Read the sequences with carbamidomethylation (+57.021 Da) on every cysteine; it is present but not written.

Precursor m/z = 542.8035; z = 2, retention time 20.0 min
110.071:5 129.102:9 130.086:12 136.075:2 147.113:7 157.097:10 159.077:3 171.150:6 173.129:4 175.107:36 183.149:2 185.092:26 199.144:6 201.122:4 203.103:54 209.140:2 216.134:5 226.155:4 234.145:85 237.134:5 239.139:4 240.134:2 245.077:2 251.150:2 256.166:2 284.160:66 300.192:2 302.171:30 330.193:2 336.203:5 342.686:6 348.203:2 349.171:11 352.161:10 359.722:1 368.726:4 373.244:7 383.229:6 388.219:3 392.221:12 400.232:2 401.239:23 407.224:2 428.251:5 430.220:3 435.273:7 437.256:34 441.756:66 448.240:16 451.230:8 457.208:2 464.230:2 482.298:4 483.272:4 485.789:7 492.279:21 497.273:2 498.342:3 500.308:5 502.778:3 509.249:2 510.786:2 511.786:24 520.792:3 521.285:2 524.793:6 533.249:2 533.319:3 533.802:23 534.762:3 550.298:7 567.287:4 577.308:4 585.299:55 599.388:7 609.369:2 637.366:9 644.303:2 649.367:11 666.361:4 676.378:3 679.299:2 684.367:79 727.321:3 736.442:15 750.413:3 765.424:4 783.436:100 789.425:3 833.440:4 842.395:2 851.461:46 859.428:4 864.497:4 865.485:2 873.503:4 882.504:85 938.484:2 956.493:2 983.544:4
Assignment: TTVVVHVDSK [0.99]
Formula: C47H81N13O16 | Precursor mass error: +0.0 ppm | Neutral mass: 1083.592 Da
Fragment matches:
147.113,y1
234.145,y2
349.171,y3
448.240,y4
585.299,y5
684.367,y6
342.686,y6²⁺
783.436,y7
392.221,y7²⁺
882.504,y8
441.756,y8²⁺
983.544,y9
492.279,y9²⁺
203.103,b2
302.171,b3
401.239,b4
500.308,b5
637.366,b6
736.442,b7
851.461,b8
129.102,y1-H2O
130.086,y1-NH3
216.134,y2-H2O
567.287,y5-H2O
666.361,y6-H2O
765.424,y7-H2O
864.497,y8-H2O
865.485,y8-NH3
483.272,y9-H2O²⁺
185.092,b2-H2O
284.160,b3-H2O
383.229,b4-H2O
482.298,b5-H2O
175.107,a2
373.244,a4
609.369,a6
533.802,precursor-H2O²⁺
171.150,int VV-CO
173.129,int TV-CO
199.144,int VV
201.122,int TV
209.140,int VH-CO
237.134,int VH
300.192,int TVV
336.203,int VVH
352.161,int HVD
435.273,int VVVH
451.230,int VHVD
110.071,immonium H

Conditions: These are HCD spectra. Source: synthetic peptides.